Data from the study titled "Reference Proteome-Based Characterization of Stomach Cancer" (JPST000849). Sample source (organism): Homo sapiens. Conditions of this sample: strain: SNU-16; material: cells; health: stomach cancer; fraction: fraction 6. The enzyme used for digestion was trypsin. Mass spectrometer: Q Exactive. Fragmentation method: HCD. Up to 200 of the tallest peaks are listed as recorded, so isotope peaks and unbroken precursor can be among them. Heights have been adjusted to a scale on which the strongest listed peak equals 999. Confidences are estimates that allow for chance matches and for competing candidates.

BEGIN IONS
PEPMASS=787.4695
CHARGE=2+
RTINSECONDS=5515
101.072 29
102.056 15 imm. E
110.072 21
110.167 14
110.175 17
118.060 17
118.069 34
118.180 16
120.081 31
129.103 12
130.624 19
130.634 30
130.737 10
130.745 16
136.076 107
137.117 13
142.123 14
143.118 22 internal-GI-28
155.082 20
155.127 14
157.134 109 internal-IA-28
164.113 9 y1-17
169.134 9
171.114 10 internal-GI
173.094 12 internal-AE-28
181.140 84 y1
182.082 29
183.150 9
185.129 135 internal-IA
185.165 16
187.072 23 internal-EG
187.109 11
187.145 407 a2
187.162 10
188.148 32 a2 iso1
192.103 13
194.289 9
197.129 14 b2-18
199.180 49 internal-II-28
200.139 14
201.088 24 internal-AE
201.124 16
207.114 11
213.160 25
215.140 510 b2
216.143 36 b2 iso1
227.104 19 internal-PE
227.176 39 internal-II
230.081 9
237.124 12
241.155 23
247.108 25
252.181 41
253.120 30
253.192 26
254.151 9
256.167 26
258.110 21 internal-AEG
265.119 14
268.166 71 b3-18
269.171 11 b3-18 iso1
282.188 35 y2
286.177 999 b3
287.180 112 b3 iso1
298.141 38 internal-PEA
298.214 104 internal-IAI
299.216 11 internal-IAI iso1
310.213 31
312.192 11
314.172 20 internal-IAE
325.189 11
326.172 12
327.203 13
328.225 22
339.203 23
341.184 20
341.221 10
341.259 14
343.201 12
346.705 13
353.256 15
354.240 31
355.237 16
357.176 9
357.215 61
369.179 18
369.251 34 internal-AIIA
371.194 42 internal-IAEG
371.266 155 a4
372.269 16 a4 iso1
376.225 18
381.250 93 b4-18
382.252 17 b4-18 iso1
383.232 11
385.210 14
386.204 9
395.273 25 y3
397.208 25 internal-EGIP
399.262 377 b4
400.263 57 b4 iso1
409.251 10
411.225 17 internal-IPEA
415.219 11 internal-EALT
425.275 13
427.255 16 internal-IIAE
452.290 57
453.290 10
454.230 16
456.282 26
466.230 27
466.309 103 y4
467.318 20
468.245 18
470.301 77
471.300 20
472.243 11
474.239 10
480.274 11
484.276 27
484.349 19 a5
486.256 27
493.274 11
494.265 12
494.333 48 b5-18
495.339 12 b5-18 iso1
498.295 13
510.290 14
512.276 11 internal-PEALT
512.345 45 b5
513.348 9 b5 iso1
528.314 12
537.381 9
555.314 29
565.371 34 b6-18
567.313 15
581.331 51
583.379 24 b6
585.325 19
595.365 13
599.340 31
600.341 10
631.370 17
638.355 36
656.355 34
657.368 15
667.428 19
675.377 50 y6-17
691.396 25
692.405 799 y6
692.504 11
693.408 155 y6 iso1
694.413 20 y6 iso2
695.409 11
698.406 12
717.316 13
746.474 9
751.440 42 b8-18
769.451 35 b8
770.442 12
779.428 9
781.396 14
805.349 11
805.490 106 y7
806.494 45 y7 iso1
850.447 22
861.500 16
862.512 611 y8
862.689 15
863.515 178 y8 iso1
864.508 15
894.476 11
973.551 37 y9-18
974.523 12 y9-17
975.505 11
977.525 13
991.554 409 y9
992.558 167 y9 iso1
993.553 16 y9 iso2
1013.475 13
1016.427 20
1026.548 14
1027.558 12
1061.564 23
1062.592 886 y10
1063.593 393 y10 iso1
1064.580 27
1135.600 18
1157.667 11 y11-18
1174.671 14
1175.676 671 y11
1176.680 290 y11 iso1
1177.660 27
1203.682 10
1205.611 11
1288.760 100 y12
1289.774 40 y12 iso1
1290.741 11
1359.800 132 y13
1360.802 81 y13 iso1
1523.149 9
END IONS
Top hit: TIAIIAEGIPEALTR[Label:13C(6)] [confident, 99%]
Modified residues: a heavy SILAC label on R15
Calculated mass: 1572.9182 Da
Species: Homo sapiens
Precursor neutral mass: 1572.924 Da